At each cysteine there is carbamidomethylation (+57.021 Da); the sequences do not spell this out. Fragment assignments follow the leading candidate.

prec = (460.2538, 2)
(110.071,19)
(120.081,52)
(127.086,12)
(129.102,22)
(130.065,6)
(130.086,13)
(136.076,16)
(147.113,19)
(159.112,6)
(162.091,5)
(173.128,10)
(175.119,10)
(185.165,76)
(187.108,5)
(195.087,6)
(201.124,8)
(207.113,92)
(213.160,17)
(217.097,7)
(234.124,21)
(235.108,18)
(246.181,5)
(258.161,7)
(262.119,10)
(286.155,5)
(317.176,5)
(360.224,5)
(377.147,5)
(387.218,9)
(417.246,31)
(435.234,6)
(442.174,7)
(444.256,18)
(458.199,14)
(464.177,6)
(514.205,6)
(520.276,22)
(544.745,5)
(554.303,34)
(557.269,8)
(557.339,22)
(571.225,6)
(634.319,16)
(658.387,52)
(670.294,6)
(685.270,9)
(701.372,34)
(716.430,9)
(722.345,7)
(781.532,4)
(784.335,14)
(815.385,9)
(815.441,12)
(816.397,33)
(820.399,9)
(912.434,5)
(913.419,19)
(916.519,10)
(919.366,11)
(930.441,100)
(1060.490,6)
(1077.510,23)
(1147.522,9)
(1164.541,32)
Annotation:
- 175.119: y1
- 444.256: y4
- 557.339: y5
- 658.387: y6
- 262.119: b2
- 234.124: a2
- 120.081: imm F
Hits: {"NFTLTAPR": 0.70}

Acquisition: Digested with trypsin. The instrument in this experiment was Orbitrap Exploris 480.